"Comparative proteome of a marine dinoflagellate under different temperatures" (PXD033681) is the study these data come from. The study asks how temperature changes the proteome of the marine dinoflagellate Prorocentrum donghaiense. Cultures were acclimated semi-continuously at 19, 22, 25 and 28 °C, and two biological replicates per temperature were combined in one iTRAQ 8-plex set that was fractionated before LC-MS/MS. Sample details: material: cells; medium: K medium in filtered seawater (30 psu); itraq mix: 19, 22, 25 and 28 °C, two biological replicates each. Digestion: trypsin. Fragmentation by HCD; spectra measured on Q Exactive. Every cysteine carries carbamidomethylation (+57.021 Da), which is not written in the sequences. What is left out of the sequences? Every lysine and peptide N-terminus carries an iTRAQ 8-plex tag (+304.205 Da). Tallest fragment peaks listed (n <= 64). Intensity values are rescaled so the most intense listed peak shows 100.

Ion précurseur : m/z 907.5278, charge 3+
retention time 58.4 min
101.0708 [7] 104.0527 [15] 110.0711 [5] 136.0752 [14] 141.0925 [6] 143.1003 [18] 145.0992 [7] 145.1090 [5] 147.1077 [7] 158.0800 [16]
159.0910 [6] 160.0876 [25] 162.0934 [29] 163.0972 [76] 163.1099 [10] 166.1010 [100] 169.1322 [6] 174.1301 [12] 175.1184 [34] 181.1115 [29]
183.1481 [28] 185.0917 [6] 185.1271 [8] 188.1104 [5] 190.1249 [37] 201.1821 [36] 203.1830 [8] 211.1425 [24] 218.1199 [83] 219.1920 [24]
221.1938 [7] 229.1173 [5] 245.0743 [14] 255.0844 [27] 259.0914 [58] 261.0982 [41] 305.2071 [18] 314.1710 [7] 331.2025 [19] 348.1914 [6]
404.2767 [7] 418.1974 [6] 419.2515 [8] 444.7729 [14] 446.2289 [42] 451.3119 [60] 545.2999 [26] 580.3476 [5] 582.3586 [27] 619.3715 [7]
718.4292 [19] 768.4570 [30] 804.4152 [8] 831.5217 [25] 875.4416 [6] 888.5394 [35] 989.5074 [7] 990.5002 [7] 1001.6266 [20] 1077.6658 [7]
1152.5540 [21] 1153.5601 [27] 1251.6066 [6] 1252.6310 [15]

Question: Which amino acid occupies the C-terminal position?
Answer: K (lysine).

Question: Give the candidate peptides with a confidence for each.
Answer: NLSVIGILADEVDPLVSVMK, 0.99

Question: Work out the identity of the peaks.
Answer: [(104.05, "imm. M"), (419.25, "b1"), (451.31, "y1"), (582.36, "y2"), (619.37, "b3"), (718.43, "b4"), (768.46, "y4"), (831.52, "b5"), (888.54, "b6"), (1001.63, "b7"), (1077.67, "y7")]